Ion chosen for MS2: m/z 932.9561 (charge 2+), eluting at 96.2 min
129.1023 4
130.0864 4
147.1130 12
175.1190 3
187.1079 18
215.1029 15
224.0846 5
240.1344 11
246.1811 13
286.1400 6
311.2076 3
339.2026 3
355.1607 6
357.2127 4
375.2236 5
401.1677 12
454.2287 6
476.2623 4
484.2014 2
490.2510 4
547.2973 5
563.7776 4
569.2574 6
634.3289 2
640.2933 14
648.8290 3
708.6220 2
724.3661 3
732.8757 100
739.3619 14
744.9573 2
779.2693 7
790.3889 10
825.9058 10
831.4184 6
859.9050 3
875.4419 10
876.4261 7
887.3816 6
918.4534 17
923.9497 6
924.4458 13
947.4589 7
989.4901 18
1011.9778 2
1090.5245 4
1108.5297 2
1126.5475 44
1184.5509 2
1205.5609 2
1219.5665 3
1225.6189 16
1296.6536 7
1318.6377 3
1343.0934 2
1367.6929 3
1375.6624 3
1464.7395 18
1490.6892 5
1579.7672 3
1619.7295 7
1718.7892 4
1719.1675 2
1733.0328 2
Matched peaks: {"y1": 147.1130, "y2": 246.1811, "y3": 375.2236, "y4": 490.2510, "y8": 831.4184, "y9": 918.4534, "y10": 989.4901, "y11": 1126.5475, "y11 2+": 563.7776, "y12": 1225.6189, "y13": 1296.6536, "y13 2+": 648.8290, "y14": 1367.6929, "y15": 1464.7395, "y15 2+": 732.8757, "y16": 1579.7672, "y16 2+": 790.3889, "y17 2+": 825.9058, "y18 2+": 875.4419, "b2": 215.1029, "b3": 286.1400, "b4": 401.1677, "b6": 569.2574, "b7": 640.2933, "b8": 739.3619, "b9": 876.4261, "b10": 947.4589, "b13": 1205.5609, "b15": 1375.6624, "b16": 1490.6892, "b17": 1619.7295, "b18": 1718.7892, "b18 2+": 859.9050, "y1-H2O": 129.1023, "y1-NH3": 130.0864, "y3-H2O": 357.2127, "y11-H2O": 1108.5297, "y15-NH3 2+": 724.3661, "a2": 187.1079, "parent-H2O 2+": 923.9497, "parent-NH3 2+": 924.4458, "internal PAA": 240.1344, "internal PAAV": 339.2026, "internal ADPA": 355.1607, "internal PAAVH": 476.2623, "internal PAAVHA": 547.2973}
Match: DVADPAAVHASGNGLDEVK [almost certain]
Calculated mass: 1863.8963 Da
Matched intensity: 89%
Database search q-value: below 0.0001
Measured neutral mass: 1863.898 Da

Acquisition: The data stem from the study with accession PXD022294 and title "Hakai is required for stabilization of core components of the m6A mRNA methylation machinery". Origin (species): Drosophila melanogaster. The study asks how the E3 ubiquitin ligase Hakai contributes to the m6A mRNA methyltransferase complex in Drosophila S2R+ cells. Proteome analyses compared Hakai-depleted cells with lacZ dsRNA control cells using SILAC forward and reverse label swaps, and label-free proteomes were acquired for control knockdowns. Experimental condition: strain: S2R+; material: cells; genotype: control knockdown (lacZ dsRNA). The digesting enzyme was trypsin. MS/MS on Q Exactive Plus, fragmentation by HCD.